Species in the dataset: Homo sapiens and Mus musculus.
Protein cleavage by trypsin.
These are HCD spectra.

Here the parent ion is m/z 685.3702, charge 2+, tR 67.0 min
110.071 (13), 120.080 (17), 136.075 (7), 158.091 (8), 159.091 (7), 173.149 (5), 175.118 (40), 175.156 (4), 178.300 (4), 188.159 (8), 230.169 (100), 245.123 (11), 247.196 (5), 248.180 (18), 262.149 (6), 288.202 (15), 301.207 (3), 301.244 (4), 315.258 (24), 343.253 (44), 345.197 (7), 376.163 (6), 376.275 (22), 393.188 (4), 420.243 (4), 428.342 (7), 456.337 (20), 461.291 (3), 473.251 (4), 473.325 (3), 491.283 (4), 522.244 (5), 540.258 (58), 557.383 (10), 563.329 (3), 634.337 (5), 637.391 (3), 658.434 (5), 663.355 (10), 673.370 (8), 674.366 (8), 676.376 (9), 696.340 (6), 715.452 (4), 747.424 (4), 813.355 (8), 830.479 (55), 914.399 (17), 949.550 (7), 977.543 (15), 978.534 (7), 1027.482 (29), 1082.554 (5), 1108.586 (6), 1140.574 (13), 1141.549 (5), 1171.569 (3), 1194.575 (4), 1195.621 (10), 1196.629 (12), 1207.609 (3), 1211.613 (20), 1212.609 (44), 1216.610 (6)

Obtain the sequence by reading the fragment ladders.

Taking the precursor at m/z 685.3702 with its charge of 2+, we get a neutral mass of 1368.726 Da.

y-ion series, C-terminus onward, starting at 19.018 (water plus a proton):
y1 175.118: +156.100 = R
y2 262.149: +87.031 = S
y3 393.188: +131.039 = M
y4 540.258: +147.070 = F
y(n) 813.355: +273.097 = a gap that fits C(+57.02) + L/I, or S + W (order open)
y(n) 914.399: +101.044 = T
y(n) 1027.482: +113.083 = L/I
Difference between MH+ and the last y ion: 342.25 = L/I with the terminal +229.16

b ions: N-terminus first, starting mass one proton (1.007):
b1 343.253: +342.246 = L/I with the terminal +229.16
b2 456.337: +113.084 = L/I
b3 557.383: +101.046 = T
b4 658.434: +101.051 = T
b5 715.452: +57.018 = G
b6 830.479: +115.027 = D
b7 977.543: +147.064 = F
b8 1108.586: +131.043 = M
b9 1195.621: +87.035 = S
The gap from the last b ion to the whole peptide (MH+, less water) is 156.10, which corresponds to R

Peptide: (+229.16)-LITTGDFMSR | calculated mass: 1368.727 Da. The mass differences alone cannot distinguish L from I.

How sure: 99%
Identified fragments: 175.12 = y1; 262.15 = y2; 393.19 = y3; 540.26 = y4; 813.36 = y7; 914.40 = y8; 1027.48 = y9; 343.25 = b1; 456.34 = b2; 557.38 = b3; 658.43 = b4; 715.45 = b5; 830.48 = b6; 977.54 = b7; 1108.59 = b8; 1195.62 = b9; 158.09 = y1-NH3; 245.12 = y2-NH3; 376.16 = y3-NH3; 522.24 = y4-H2O; 315.26 = a1; 428.34 = a2; 949.55 = a7; 120.08 = imm. F; 230.17 = whole tag; 1196.63 = b9 13C